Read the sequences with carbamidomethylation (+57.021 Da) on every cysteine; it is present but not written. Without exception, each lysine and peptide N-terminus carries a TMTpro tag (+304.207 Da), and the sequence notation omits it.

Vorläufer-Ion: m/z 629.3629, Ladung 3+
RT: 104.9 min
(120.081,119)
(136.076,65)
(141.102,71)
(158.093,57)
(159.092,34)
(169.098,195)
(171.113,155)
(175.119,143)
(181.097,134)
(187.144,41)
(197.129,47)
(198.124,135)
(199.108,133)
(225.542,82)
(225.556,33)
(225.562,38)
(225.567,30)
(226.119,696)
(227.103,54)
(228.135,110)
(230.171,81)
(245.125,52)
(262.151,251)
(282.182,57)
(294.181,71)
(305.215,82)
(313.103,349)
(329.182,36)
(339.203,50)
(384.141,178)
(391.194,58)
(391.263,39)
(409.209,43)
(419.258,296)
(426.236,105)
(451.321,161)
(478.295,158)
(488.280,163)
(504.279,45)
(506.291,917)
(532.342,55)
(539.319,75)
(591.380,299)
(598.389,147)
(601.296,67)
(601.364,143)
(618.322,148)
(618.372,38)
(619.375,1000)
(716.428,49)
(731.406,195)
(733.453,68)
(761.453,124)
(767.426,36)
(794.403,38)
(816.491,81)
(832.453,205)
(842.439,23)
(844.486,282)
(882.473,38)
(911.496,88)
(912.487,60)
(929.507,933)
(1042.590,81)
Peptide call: NSLPQIPTLNLESR (confidence 0.99)
Modifications: only the fixed ones
Chemical formula: C76[13C]7H141N21[15N]2O26
Calculated mass: 1885.0594 Da
Cleavages seen: 13 of 13
Protein match: Protein-tyrosine kinase 2-beta (Ptk2b, P70600)
Protein positions: 374-387
Species: Rattus norvegicus
Measured neutral mass: 1885.067 Da
Residues whose order the peaks leave open: none
Peaks accounted for:
y1	175.119
y2	262.151
y3	391.194
y4	504.279
y5	618.322
y6	731.406
y7	832.453
y8	929.507
y9	1042.590
b1	419.258
b2	506.291
b3	619.375
b4	716.428
b5	844.486
y1-NH3	158.093
y2-NH3	245.125
y5-NH3	601.296
y8-H2O	911.496
y8-NH3	912.487
b2-H2O	488.280
b3-H2O	601.364
a1	391.263
a2	478.295
a3	591.380
a5	816.491
int. PT-CO	171.113
int. PT-H2O	181.097
int. PQ-CO	198.124
int. PT	199.108
int. PQ	226.119
int. LN	228.135
int. TLN	329.182
int. LPQ	339.203
int. SLPQ	426.236
int. PTLNL	539.319
intact tag	305.215

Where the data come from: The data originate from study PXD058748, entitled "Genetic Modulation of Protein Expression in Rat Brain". The biological source of the sample is Rattus norvegicus. Proteins were cut into peptides with trypsin. The measurements used Orbitrap Fusion as the mass spectrometer and HCD for fragmentation.